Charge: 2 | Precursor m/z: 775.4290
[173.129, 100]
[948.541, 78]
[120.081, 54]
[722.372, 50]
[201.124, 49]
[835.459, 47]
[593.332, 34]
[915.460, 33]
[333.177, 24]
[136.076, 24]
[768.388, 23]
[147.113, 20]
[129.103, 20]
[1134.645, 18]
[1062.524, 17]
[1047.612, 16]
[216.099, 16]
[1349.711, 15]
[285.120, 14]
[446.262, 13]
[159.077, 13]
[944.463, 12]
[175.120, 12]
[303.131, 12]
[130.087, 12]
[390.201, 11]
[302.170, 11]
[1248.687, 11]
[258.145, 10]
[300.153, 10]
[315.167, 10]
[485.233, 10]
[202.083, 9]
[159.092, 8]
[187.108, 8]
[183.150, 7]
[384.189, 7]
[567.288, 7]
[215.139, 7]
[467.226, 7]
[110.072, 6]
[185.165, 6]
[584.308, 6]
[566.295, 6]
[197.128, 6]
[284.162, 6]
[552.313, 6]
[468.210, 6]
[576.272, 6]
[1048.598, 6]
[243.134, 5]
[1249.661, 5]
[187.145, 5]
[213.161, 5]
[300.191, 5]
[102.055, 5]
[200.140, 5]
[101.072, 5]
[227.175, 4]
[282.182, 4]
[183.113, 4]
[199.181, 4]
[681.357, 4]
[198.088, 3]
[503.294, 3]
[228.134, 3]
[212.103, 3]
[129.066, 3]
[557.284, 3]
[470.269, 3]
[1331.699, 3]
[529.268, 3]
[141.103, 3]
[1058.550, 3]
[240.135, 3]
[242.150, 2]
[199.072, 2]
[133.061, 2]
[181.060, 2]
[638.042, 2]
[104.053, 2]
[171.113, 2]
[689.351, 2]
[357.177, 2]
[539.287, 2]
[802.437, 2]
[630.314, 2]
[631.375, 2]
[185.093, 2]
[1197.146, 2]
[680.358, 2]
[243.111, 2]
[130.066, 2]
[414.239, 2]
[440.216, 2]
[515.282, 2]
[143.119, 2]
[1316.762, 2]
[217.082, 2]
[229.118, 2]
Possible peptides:
* SLTNSVLIEFLE[Carbamidomethyl]K [90%]
Modified residues: carbamidomethylation on E12
Formula: C70H116N16O23
Calculated mass: 1548.8399 Da
Matched intensity: 69%
Bond coverage: 11 of 12
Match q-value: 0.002
Protein: Sodium stibogluconate resistance protein (Tb07.27E10.660, Q57ZF5)
Taxon: Trypanosoma brucei
Measured neutral mass: 1548.843 Da
Residues whose order the peaks leave open: S1-L2
Peak assignments: immonium E (102.055), immonium F (120.081), y1-H2O (129.103), y1-NH3 (130.087), y1 (147.113), a2 (173.129), b2-H2O (183.113), int(VL-CO) (185.165), int(SV) (187.108), int(LT-CO) (187.145), int(LT-H2O) (197.128), int(TN-H2O) (198.088), int(LI-CO) (199.181), b2 (201.124), int(NS) (202.083), int(VL) (213.161), int(LT) (215.139), int(TN) (216.099), int(LI) (227.175), int(IE) (243.134), int(SVL-H2O) (282.182), b3-H2O (284.162), int(TNS-H2O) (285.120), int(SVL) (300.191), b3 (302.170), int(TNS) (303.131), y2-H2O (315.167), y2 (333.177), int(IEF) (390.201), int(NSVL) (414.239), y3 (446.262), b5-H2O (485.233), int(EFLE[Carbamidomethyl]) (576.272), b6-H2O (584.308), y4 (593.332), y5 (722.372), y6 (835.459), y7 (948.541), y8 (1047.612), y9 (1134.645), y10 (1248.687)

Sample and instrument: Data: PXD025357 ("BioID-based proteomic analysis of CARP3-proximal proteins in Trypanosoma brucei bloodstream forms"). The sample is from Trypanosoma brucei. Recorded for this sample: material: cells; time: bloodstream form. Proteins were subjected to digestion with trypsin. Measured on Q Exactive. Note that fragments of known charge are reported as if singly charged.